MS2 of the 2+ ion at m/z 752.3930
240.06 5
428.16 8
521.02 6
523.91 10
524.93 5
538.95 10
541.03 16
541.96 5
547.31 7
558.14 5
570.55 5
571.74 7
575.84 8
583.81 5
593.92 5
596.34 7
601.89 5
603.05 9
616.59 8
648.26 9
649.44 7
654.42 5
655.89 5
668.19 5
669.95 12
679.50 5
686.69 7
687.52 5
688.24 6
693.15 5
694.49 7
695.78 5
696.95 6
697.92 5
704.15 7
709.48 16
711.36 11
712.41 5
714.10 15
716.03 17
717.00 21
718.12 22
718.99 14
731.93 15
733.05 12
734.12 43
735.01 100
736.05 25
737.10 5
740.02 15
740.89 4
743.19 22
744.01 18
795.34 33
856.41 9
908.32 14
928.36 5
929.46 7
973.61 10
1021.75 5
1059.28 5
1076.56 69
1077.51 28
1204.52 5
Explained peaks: 547.31: y5 | 648.26: y6 +T | 795.34: y7 +F | 908.32: y8 +I | 1076.56: y10 +PA | 538.95: y10^2 | 1204.52: y11 +Q | 603.05: y11^2 | 428.16: b4 | 596.34: b6 +PA | 709.48: b7 +I | 856.41: b8 +F | 929.46: a9 | 743.19: prec-H2O^2 | 1077.51: y10+i
Proposed peptides: {"VAEQPAIFTGSEVR": "99%"}
Modified residues: none
Calculated mass: 1502.7729 Da
Mass error: -1.0 ppm
Share of listed intensity explained: 31%
Backbone bonds with an ion: 6 of 13
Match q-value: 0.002
Precursor neutral mass: 1502.771 Da
Residues whose order the peaks leave open: V1-E3, P5-A6, G10-R14

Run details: Only two runs are present: one labelled as a control and one labelled 'PDSSalt', probably a salt treatment or a different sample type. The digesting enzyme was trypsin. The technique used to fragment the peptides was CID. MS2 resolution: low (0.5 m/z tolerance).